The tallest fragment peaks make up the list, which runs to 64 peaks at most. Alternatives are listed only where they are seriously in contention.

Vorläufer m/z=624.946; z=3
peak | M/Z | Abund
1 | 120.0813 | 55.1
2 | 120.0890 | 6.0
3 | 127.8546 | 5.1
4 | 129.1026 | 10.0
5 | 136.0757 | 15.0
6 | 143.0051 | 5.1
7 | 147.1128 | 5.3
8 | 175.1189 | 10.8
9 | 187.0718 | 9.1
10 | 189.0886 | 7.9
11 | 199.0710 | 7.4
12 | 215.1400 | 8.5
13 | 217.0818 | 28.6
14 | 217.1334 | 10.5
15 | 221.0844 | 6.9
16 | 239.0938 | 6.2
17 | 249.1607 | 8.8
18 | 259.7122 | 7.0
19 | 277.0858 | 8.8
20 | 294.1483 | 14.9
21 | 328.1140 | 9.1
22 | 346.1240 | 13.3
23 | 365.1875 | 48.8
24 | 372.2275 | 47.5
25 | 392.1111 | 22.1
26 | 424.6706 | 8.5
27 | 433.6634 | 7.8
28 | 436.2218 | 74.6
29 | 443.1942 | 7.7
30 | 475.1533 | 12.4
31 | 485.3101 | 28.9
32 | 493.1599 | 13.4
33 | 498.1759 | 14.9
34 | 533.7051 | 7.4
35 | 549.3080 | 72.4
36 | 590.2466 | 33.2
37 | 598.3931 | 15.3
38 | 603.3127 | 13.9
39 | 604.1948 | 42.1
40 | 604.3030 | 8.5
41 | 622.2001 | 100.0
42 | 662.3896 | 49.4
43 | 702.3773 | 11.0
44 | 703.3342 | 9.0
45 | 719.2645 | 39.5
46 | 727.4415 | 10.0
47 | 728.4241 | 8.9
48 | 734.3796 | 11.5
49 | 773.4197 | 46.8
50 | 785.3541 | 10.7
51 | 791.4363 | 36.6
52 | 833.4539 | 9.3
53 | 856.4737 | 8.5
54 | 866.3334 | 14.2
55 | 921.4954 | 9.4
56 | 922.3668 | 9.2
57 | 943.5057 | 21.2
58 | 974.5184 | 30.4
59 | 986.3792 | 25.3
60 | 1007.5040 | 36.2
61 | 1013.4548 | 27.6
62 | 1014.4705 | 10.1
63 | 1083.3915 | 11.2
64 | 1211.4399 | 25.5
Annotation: 147.1128 -> y1 +K | 294.1483 -> y2 +M[Oxidation] | 365.1875 -> y3 +A | 436.2218 -> y4 +A | 549.3080 -> y5 +L | 662.3896 -> y6 +L | 791.4363 -> y7 +E | 1007.5040 -> y9 +SE | 277.0858 -> b2 +M[Oxidation]E | 392.1111 -> b3 +D | 493.1599 -> b4 +T | 622.2001 -> b5 +E | 719.2645 -> b6 +P | 866.3334 -> b7 +F | 1211.4399 -> b10 +SEE | 129.1026 -> y1-H2O | 485.3101 -> y5-CH4SO | 598.3931 -> y6-CH4SO | 773.4197 -> y7-H2O | 856.4737 -> y8-CH4SO | 943.5057 -> y9-CH4SO | 328.1140 -> b3-CH4SO | 475.1533 -> b4-H2O | 604.1948 -> b5-H2O | 189.0886 -> int. DT-CO | 199.0710 -> int. DT-H2O | 217.0818 -> int. DT | 346.1240 -> int. EDT | 590.2466 -> int. PFSEE | 703.3342 -> int. PFSEEL | 120.0813 -> F immonium
Likeliest peptide: M[Oxidation]EDTEPFSEELLAAM[Oxidation]K (99%)
Modified residues: oxidation on M1 and oxidation on M15
Intensity explained: 69%
Bonds covered: 13 of 15
Residues the ladder does not order: M1-E2, S8-E9

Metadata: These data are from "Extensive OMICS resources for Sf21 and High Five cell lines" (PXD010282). The study covers Spodoptera frugiperda and Trichoplusia ni. Conditions of this sample: strain: High Five; material: cells; extract: tryptic peptides, high pH reversed-phase prefractionated; method: MaxQuant Andromeda peak list, HCD FTMS. Digestion: trypsin. Processing: isotope clusters collapsed and converted to charge 1; other peaks left as measured.